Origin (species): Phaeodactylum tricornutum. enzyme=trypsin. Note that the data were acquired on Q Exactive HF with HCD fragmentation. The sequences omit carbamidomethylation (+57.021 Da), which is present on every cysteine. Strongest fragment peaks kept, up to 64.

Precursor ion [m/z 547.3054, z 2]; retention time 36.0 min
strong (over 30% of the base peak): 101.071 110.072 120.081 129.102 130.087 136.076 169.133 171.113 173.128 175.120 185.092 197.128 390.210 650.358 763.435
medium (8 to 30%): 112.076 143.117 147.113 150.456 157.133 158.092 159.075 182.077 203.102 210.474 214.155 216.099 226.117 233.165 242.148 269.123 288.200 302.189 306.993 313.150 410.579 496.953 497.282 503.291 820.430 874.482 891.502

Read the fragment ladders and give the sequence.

The neutral mass of the precursor (m/z 547.3054, 2+) is 1092.596 Da.

Take water plus a proton (19.018) as the start and read the y series from the C-terminus:
y1 175.120: +156.102 = R
y3 390.210: +215.090 = perhaps N + T, or Q + S (order unknown)
y4 503.291: +113.081 = L/I
y5 650.358: +147.067 = F
y6 763.435: +113.077 = L/I
y7 891.502: +128.067 = Q
The whole peptide (MH+) lies 202.10 above the last y ion, matching possibly T + T

What the steps support is <202.10>QLFL<215.090>R; they leave the rest open. Each L may be isoleucine.

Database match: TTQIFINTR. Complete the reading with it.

202.10: TT, 202.095 by calculation
215.090: NT, 215.091 by calculation
The peptide's calculated mass is 1092.593 Da.

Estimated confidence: near certain, 99%
Peak assignments: imm. Q (101.071), imm. F (120.081), y1-NH3 (158.092), y1 (175.120), b2-H2O (185.092), b2 (203.102), b3-H2O (313.150), y3 (390.210), y4 (503.291), y5 (650.358), y6 (763.435), y7-NH3 (874.482), y7 (891.502)